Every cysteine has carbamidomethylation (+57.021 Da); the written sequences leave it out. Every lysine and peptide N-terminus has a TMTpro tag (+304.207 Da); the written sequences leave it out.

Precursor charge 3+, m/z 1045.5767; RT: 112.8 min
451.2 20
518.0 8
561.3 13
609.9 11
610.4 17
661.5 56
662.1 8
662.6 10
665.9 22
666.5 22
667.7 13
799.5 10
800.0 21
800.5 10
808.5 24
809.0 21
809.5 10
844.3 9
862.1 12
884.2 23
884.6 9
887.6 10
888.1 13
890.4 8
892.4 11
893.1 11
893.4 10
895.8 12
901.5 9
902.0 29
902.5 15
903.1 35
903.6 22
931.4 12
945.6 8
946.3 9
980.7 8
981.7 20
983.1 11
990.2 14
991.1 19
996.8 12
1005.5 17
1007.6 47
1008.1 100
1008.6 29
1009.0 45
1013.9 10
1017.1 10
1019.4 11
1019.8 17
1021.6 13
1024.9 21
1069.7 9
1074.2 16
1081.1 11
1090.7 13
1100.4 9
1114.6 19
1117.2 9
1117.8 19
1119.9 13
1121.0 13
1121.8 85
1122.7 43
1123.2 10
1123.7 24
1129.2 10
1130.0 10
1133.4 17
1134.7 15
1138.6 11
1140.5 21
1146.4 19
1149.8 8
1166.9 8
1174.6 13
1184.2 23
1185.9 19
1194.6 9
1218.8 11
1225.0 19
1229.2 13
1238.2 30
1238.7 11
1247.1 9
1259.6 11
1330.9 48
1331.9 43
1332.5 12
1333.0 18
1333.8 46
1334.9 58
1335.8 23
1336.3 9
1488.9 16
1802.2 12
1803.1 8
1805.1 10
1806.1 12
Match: RLEVTWQIPSTWPDPESFPLK
Confidence: 99%
Not ruled out: -
Modified residues: only the fixed ones; Intensity explained: 30%; Bond coverage: 8 of 20
Identified fragments: 451.2 y(1), 661.5 y(3), 895.8 y(5), 1121.8 y(7), 1333.8 y(9), 1805.1 y(13), 903.1 y(13)^2, 1166.9 y(17)^2, 903.6 b(5), 1330.9 b(8), 1802.2 b(12), 901.5 b(12)^2, 1007.6 b(14)^2, 1218.8 y(8)-H2O, 808.5 y(4) or b(11)^2, 1122.7 y(7) M+1, 1331.9 b(8) M+1, 1803.1 b(12) M+1, 1806.1 y(13) M+1

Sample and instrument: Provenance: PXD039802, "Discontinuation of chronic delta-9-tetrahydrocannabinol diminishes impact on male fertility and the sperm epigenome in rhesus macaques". Species of origin: Macaca mulatta. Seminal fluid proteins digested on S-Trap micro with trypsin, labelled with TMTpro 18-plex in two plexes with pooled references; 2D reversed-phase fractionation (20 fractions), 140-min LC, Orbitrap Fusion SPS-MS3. Conditions of this sample: run type: fraction series; material: seminal fluid; mixed conditions: pre-THC, moderate THC, heavy THC and post-discontinuation samples plus pooled reference. Protease for the digest: trypsin. The mass spectrometer was Orbitrap Fusion. Fragment masses are of low resolution, good to about 0.5 m/z.